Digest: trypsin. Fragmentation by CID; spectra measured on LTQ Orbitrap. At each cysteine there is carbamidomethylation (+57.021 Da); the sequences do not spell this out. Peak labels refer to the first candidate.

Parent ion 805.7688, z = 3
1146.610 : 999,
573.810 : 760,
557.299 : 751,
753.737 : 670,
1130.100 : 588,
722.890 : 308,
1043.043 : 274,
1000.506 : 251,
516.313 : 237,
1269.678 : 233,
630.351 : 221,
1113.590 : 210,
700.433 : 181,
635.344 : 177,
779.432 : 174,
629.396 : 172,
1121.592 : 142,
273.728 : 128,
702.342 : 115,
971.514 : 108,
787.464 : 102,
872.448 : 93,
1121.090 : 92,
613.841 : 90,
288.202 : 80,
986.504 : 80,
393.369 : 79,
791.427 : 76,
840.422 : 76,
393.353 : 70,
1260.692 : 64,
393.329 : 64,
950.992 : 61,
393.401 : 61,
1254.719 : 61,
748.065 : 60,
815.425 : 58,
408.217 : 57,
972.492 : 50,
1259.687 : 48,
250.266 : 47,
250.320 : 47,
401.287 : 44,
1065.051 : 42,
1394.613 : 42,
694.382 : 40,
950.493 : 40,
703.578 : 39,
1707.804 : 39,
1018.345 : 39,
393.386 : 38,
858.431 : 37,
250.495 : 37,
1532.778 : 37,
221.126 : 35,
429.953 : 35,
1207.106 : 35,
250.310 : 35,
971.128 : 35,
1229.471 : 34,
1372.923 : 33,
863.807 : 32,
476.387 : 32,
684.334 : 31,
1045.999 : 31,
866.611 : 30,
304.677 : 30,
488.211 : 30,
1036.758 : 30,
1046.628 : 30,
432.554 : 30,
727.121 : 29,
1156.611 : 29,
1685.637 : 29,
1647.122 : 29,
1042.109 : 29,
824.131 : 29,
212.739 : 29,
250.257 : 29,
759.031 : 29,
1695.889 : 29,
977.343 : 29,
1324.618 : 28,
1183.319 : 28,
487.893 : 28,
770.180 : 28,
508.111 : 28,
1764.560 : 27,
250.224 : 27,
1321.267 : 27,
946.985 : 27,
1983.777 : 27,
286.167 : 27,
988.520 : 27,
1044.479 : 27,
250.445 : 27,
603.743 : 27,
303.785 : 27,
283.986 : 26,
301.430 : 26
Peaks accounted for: none made
Candidates: no peptide assigned